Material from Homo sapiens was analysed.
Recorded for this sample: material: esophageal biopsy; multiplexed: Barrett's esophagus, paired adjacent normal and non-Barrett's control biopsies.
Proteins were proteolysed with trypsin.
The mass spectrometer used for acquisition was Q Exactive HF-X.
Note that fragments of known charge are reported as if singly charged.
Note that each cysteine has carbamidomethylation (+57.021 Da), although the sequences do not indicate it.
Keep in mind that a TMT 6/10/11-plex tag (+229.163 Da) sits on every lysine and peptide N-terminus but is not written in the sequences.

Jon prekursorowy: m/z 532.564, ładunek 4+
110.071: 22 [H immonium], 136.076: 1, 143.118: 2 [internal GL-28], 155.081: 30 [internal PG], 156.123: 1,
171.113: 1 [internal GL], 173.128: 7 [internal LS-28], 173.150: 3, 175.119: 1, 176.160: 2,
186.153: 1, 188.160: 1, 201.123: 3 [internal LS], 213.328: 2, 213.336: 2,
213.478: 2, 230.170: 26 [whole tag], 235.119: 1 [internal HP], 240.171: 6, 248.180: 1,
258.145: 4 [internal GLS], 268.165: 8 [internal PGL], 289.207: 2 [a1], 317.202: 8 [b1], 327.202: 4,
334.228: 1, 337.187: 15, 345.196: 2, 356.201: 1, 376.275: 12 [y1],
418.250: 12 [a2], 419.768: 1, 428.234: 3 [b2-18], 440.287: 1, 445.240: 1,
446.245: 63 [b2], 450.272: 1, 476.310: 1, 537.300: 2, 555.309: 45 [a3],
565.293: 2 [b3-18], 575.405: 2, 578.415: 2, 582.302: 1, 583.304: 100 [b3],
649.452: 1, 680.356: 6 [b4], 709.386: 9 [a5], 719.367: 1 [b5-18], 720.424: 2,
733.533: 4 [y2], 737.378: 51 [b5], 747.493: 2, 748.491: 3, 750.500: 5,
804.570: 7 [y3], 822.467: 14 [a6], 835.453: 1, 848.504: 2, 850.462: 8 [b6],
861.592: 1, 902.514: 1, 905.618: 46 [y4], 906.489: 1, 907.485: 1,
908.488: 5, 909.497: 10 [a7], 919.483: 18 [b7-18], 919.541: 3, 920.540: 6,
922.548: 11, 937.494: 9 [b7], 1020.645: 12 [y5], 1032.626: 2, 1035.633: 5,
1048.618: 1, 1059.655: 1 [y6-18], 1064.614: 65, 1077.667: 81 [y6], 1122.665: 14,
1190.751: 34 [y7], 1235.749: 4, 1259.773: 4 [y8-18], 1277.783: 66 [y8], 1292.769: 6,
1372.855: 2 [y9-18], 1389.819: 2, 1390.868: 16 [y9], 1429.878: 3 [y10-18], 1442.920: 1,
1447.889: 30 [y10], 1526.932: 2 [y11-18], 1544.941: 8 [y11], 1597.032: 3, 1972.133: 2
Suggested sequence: SEHPGLSIGDTAKK, probability 99%
Elemental formula: C85[13C]12H162N21[15N]3O28 | Calculated monoisotopic mass: 2126.2304 Da | Matched intensity: 79% | Bonds covered: 13 of 13 | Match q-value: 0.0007 | Protein match: High mobility group protein B2 (HMGB2, P26583) | Species: Homo sapiens | Neutral mass: 2126.227 Da | Order not shown by the fragments: none